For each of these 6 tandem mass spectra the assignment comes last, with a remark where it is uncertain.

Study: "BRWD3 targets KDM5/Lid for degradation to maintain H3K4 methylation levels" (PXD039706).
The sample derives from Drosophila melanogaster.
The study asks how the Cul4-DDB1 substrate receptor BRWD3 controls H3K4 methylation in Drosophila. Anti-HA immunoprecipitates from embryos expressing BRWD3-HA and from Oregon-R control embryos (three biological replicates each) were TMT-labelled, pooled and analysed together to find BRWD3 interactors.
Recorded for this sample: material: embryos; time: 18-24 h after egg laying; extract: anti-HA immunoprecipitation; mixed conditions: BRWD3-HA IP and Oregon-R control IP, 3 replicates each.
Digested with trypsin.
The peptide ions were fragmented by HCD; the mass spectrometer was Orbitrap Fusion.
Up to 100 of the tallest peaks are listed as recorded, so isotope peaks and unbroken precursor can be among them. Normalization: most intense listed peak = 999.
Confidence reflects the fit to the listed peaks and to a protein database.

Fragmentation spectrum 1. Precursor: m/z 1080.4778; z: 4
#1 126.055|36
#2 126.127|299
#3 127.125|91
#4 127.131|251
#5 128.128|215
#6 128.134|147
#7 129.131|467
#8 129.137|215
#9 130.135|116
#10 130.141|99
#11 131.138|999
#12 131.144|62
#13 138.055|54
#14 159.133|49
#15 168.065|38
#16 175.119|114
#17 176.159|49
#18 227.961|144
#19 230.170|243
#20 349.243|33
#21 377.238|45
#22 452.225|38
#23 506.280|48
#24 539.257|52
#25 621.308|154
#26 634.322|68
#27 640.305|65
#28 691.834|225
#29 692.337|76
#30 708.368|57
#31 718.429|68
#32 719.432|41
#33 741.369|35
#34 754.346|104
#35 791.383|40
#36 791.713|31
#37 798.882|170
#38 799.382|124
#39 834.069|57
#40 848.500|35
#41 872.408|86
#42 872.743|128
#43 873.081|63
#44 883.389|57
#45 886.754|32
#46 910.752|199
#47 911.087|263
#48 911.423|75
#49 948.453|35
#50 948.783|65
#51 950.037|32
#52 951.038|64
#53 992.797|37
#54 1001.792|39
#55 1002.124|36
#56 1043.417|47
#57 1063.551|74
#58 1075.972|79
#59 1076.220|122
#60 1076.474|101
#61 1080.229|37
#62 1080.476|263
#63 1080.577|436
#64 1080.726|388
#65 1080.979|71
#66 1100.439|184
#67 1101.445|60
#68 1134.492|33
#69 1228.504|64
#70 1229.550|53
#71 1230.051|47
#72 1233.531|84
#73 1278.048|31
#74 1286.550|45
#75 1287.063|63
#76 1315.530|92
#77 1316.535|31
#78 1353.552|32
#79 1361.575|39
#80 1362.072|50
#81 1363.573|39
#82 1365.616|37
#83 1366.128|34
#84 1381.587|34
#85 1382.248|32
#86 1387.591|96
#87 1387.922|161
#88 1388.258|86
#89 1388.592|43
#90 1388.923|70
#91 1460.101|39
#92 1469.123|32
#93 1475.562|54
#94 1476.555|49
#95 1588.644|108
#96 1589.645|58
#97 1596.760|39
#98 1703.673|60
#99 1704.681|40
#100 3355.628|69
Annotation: 175.119 -> y1+ +R, 452.225 -> y4+ +GGY, 539.257 -> y5+ +S, 640.305 -> y6+ +T, 754.346 -> y7+ +N, 883.389 -> y8+ +E, 1043.417 -> y9+ +C[+57.0215], 1100.439 -> y10+ +G, 1228.504 -> y11+ +Q, 1315.530 -> y12+ +S, 1475.562 -> y13+ +C[+57.0215], 1588.644 -> y14+ +L, 1703.673 -> y15+ +D, 1361.575 -> y21++, 377.238 -> b1+ +[+229.1629]-F, 506.280 -> b2+ +E, 621.308 -> b3+ +D, 634.322 -> b6++ +K[+229.1629]C[+57.0215]E, 691.834 -> b7++ +D, 741.369 -> b8++ +V, 1596.760 -> b9+ +D, 798.882 -> b9++, 791.383 -> b13+++, 834.069 -> b14+++ +Q, 872.408 -> b15+++ +D, 1365.616 -> b16++ +D, 910.752 -> b16+++, 948.453 -> b17+++ +L, 1001.792 -> b18+++ +C[+57.0215], 1460.101 -> y23-NH3++, 349.243 -> a1+, 1075.972 -> precursor-NH3++++, 1080.229 -> precursor++++, 230.170 -> tag ion, 126.127 -> reporter, 127.125 -> reporter, 127.131 -> reporter, 128.128 -> reporter, 128.134 -> reporter, 129.131 -> reporter, 129.137 -> reporter, 130.135 -> reporter, 130.141 -> reporter, 131.138 -> reporter, 131.144 -> reporter, 692.337 -> b7++ 13C, 791.713 -> b13+++ 13C, 799.382 -> b9++ 13C, 872.743 -> b15+++ 13C, 873.081 -> b15+++ 13C2, 911.087 -> b16+++ 13C, 911.423 -> b16+++ 13C2, 948.783 -> b17+++ 13C, 1002.124 -> b18+++ 13C, 1076.220 -> precursor-NH3++++ 13C, 1076.474 -> precursor-NH3++++ 13C2, 1080.476 -> precursor++++ 13C, 1080.726 -> precursor++++ 13C2, 1080.979 -> precursor++++ 13C3, 1101.445 -> y10+ 13C, 1316.535 -> y12+ 13C, 1362.072 -> y21++ 13C, 1366.128 -> b16++ 13C, 1476.555 -> y13+ 13C, 1589.645 -> y14+ 13C, 1704.681 -> y15+ 13C
Suggested sequence: [+229.1629]-FEDK[+229.1629]C[+57.0215]EDVDEC[+57.0215]K[+229.1629]EQDDLC[+57.0215]SQGC[+57.0215]ENTSGGYR via the M+1 peak, 99%
Chemical formula: C166[13C]12H276N45[15N]3O68S4
Theoretical neutral mass: 4316.8811 Da
Explained intensity: 77%
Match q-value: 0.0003
Observed mass: 4317.882 Da (M+1 peak)
Stretches of unproven order: K4-E6, E10-E13, G27-Y29

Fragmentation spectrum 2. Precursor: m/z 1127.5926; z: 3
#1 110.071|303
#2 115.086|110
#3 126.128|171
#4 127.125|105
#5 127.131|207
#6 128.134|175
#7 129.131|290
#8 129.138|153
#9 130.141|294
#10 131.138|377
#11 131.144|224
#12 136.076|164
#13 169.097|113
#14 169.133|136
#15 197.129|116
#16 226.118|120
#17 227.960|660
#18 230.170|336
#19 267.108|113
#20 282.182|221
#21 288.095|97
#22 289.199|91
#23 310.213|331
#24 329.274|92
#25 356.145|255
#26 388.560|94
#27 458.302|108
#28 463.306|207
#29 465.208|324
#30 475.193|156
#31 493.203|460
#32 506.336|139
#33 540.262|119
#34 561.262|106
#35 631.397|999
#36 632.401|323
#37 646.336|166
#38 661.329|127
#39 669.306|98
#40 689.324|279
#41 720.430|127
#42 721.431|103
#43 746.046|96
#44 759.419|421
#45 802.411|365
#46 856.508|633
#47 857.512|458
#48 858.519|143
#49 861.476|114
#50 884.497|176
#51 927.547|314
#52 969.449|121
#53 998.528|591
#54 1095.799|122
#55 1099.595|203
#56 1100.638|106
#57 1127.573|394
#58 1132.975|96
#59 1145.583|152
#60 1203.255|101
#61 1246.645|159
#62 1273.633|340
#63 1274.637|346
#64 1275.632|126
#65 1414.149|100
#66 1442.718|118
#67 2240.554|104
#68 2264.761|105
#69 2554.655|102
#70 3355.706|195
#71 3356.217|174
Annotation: 463.306 -> y2+ +SK[+229.1629], 631.397 -> y4+ +PA, 856.508 -> y6+ +PQ, 927.547 -> y7+ +A, 646.336 -> b4+, 759.419 -> b5+ +I, 1145.583 -> b9+, 1273.633 -> b10+ +Q, 282.182 -> internal APL, 540.262 -> internal PLAEE, 669.306 -> internal PLAEEE, 230.170 -> tag ion, 126.128 -> reporter, 127.125 -> reporter, 127.131 -> reporter, 128.134 -> reporter, 129.131 -> reporter, 129.138 -> reporter, 130.141 -> reporter, 131.138 -> reporter, 131.144 -> reporter, 632.401 -> y4+ 13C, 857.512 -> y6+ 13C, 858.519 -> y6+ 13C2, 1274.637 -> b10+ 13C, 1275.632 -> b10+ 13C2
Suggested sequence: [+229.1629]-TNNSITNNGQPAPLAEEEAVTAAPQPASK[+229.1629] via the M+2 peak, 90%
Chemical formula: C138[13C]8H238N38[15N]2O51
Theoretical neutral mass: 3377.7469 Da
Explained intensity: 47%
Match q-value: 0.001
From protein: Amun, isoform A (Amun, Q9VYV4)
Protein positions: 402-430
Observed mass: 3379.756 Da (M+2 peak)
Stretches of unproven order: T1-S4, T6-G9, P11-A22, P24-Q25, P26-A27, S28-K29

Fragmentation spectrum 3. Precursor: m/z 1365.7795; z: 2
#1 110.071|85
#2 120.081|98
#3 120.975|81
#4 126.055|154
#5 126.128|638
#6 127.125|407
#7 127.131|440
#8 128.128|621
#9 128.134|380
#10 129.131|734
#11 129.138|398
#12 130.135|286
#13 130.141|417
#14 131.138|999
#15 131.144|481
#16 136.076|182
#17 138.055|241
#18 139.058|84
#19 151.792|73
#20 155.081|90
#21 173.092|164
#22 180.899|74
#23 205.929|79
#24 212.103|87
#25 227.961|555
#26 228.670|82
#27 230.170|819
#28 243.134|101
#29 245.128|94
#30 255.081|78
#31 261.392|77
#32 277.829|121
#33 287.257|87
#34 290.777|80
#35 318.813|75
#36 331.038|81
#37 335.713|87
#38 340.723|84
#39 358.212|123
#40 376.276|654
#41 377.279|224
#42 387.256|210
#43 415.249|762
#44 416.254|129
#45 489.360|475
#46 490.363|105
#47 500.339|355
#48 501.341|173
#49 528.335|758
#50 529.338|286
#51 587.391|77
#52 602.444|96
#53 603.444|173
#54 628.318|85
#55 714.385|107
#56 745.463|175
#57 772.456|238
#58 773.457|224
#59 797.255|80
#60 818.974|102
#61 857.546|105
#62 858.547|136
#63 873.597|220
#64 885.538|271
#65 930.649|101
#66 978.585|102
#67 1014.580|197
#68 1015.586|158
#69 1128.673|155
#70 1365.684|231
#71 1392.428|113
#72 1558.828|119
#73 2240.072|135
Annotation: 376.276 -> y1+ +K[+229.1629], 489.360 -> y2+ +I, 602.444 -> y3+ +I, 873.597 -> y6+ +SAI, 415.249 -> b2+ +[+229.1629]-GQ, 528.335 -> b3+ +L, 772.456 -> b5+ +PF, 885.538 -> b6+ +I, 1014.580 -> b7+ +E, 387.256 -> a2+, 500.339 -> a3+, 857.546 -> a6+, 243.134 -> internal IE, 245.128 -> internal PF, 358.212 -> internal LPF, 714.385 -> internal PFIELN, 120.081 -> imm. F, 230.170 -> tag ion, 126.128 -> reporter, 127.125 -> reporter, 127.131 -> reporter, 128.128 -> reporter, 128.134 -> reporter, 129.131 -> reporter, 129.138 -> reporter, 130.135 -> reporter, 130.141 -> reporter, 131.138 -> reporter, 131.144 -> reporter, 377.279 -> y1+ 13C, 416.254 -> b2+ 13C, 490.363 -> y2+ 13C, 501.341 -> a3+ 13C, 529.338 -> b3+ 13C, 603.444 -> y3+ 13C, 773.457 -> b5+ 13C, 858.547 -> a6+ 13C, 1015.586 -> b7+ 13C
Suggested sequence: [+229.1629]-GQLPFIELNGEEIADSAIIIK[+229.1629] via the M+2 peak, 65%; alternatively [+229.1629]-GQLPFIELN[+0.9840]GEEIADSAIIIK[+229.1629] via the M+1 peak, 20%
The extra dalton could be deamidation or an isotope peak.
Observed mass: 2729.544 Da (M+2 peak)

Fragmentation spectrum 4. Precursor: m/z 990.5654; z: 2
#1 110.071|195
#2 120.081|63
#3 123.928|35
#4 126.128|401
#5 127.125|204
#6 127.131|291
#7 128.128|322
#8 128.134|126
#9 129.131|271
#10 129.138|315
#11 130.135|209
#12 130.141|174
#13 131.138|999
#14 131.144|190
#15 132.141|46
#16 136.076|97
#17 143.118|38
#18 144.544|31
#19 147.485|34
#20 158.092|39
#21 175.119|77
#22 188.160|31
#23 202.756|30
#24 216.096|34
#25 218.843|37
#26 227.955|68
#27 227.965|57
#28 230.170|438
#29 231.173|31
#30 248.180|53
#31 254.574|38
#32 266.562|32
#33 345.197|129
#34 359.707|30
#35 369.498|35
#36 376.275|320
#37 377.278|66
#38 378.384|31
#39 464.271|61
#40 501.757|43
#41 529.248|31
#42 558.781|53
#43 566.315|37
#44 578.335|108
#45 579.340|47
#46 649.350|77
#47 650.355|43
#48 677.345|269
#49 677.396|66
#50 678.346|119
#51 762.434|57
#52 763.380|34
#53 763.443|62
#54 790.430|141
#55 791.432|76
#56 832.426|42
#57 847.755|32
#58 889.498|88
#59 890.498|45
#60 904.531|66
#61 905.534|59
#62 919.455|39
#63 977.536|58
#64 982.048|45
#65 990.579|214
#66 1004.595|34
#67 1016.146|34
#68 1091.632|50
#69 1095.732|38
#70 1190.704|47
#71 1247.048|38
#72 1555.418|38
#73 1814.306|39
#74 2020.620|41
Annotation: 376.275 -> y1+ +K[+229.1629], 578.335 -> y3+ +SD, 677.396 -> y4+ +V, 904.531 -> y6+ +NI, 345.197 -> b1+ +[+229.1629]-D, 677.345 -> b4+ +FGQ, 790.430 -> b5+ +I, 889.498 -> b6+ +V, 464.271 -> a2+, 649.350 -> a4+, 762.434 -> a5+, 120.081 -> imm. F, 230.170 -> tag ion, 126.128 -> reporter, 127.125 -> reporter, 127.131 -> reporter, 128.128 -> reporter, 128.134 -> reporter, 129.131 -> reporter, 129.138 -> reporter, 130.135 -> reporter, 130.141 -> reporter, 131.138 -> reporter, 131.144 -> reporter, 132.141 -> reporter 13C, 231.173 -> tag ion 13C, 377.278 -> y1+ 13C, 579.340 -> y3+ 13C, 650.355 -> a4+ 13C, 678.346 -> b4+ 13C, 763.443 -> a5+ 13C, 791.432 -> b5+ 13C, 890.498 -> b6+ 13C, 905.534 -> y6+ 13C
Suggested sequence: [+229.1629]-DFGQIVSVNIVSDK[+229.1629] via the M+1 peak, 99%
Chemical formula: C83[13C]8H149N19[15N]2O27
Theoretical neutral mass: 1978.1141 Da
Explained intensity: 75%
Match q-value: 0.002
From protein: Heterogeneous nuclear ribonucleoprotein 87F (Hrb87F, P48810)
Protein positions: 137-150
Observed mass: 1979.116 Da (M+1 peak)
Stretches of unproven order: F2-Q4, S7-V8, N9-I10, S12-D13

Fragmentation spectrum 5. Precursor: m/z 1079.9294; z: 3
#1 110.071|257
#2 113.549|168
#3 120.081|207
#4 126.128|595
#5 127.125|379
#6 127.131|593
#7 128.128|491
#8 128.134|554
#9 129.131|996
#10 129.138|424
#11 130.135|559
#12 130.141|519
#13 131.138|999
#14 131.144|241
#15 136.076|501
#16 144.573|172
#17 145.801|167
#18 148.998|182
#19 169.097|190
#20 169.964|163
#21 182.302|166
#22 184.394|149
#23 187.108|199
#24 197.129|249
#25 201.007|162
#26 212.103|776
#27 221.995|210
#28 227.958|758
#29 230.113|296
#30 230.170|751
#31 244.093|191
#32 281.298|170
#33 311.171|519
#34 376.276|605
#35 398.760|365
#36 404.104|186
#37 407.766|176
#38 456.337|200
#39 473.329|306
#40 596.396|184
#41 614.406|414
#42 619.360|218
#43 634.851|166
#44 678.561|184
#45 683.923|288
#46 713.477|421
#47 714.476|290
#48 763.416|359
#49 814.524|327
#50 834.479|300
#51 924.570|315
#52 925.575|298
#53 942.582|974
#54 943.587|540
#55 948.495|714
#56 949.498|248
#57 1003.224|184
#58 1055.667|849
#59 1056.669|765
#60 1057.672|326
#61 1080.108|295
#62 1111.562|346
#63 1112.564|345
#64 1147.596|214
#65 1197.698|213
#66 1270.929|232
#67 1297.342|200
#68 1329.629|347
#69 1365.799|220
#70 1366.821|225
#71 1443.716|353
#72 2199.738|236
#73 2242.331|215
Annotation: 376.276 -> y1+ +K[+229.1629], 619.360 -> y3+ +NE, 763.416 -> y5+ +GS, 948.495 -> y7+ +GQ, 1111.562 -> y8+ +Y, 1329.629 -> y10+ +SM, 456.337 -> b2+ +[+229.1629]-IL, 614.406 -> b4+ +AS, 713.477 -> b5+ +V, 814.524 -> b6+ +T, 942.582 -> b7+ +Q, 1055.667 -> b8+ +L, 596.396 -> b4-H2O+, 924.570 -> b7-H2O+, 311.171 -> internal PNV, 136.076 -> imm. Y, 230.170 -> tag ion, 126.128 -> reporter, 127.125 -> reporter, 127.131 -> reporter, 128.128 -> reporter, 128.134 -> reporter, 129.131 -> reporter, 129.138 -> reporter, 130.135 -> reporter, 130.141 -> reporter, 131.138 -> reporter, 131.144 -> reporter, 714.476 -> b5+ 13C, 925.575 -> b7-H2O+ 13C, 943.587 -> b7+ 13C, 949.498 -> y7+ 13C, 1056.669 -> b8+ 13C, 1057.672 -> b8+ 13C2, 1112.564 -> y8+ 13C
Suggested sequence: [+229.1629]-ILASVTQLPNVSTQILSMYGQGSNEK[+229.1629] via the M+1 peak, 75%; alternatively [+229.1629]-ILASVTQLPN[+0.9840]VSTQILSMYGQGSNEK[+229.1629], 10%
The extra dalton could be deamidation or an isotope peak.
From protein: Nuclear pore complex protein Nup205 (Nup205, Q8IQV9)
Protein positions: 920-945
Observed mass: 3236.766 Da (M+1 peak)

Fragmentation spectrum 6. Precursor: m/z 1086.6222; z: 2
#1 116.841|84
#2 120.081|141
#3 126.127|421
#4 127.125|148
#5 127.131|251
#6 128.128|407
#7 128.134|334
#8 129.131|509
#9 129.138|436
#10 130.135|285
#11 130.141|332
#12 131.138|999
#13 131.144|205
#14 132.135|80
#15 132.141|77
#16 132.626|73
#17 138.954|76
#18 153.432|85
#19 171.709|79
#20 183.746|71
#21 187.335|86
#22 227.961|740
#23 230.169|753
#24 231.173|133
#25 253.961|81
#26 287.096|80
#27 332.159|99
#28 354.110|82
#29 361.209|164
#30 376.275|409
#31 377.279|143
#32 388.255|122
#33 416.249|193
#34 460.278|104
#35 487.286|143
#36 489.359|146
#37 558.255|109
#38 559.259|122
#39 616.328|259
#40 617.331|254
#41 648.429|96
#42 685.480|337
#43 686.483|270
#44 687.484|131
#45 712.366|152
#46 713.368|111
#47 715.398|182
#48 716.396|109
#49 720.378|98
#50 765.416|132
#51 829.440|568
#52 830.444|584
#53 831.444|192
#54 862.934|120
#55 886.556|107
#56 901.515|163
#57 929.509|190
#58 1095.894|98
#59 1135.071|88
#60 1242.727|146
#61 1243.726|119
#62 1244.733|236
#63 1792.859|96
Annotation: 376.275 -> y1+ +K[+229.1629], 489.359 -> y2+ +I, 685.480 -> y4+ +PV, 1242.727 -> y9+, 416.249 -> b1+ +[+229.1629]-W, 487.286 -> b2+ +A, 616.328 -> b3+ +E, 715.398 -> b4+ +V, 829.440 -> b5+ +N, 388.255 -> a1+, 332.159 -> internal PYA, 558.255 -> internal PPYAE, 230.169 -> tag ion, 126.127 -> reporter, 127.125 -> reporter, 127.131 -> reporter, 128.128 -> reporter, 128.134 -> reporter, 129.131 -> reporter, 129.138 -> reporter, 130.135 -> reporter, 130.141 -> reporter, 131.138 -> reporter, 131.144 -> reporter, 132.141 -> reporter 13C, 231.173 -> tag ion 13C, 377.279 -> y1+ 13C, 559.259 -> internal PPYAE 13C, 617.331 -> b3+ 13C, 686.483 -> y4+ 13C, 687.484 -> y4+ 13C2, 716.396 -> b4+ 13C, 830.444 -> b5+ 13C, 831.444 -> b5+ 13C2, 1243.726 -> y9+ 13C, 1244.733 -> y9+ 13C2
Suggested sequence: [+229.1629]-WAEVNVPPYAEPVIK[+229.1629] via the M+2 peak, 99%
Chemical formula: C98[13C]8H162N20[15N]2O26
Theoretical neutral mass: 2169.2240 Da
Explained intensity: 75%
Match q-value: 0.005
From protein: AT01533p (Tmem214, Q9VKM7)
Protein positions: 552-566
Observed mass: 2171.230 Da (M+2 peak)
Stretches of unproven order: P7-E11, P12-V13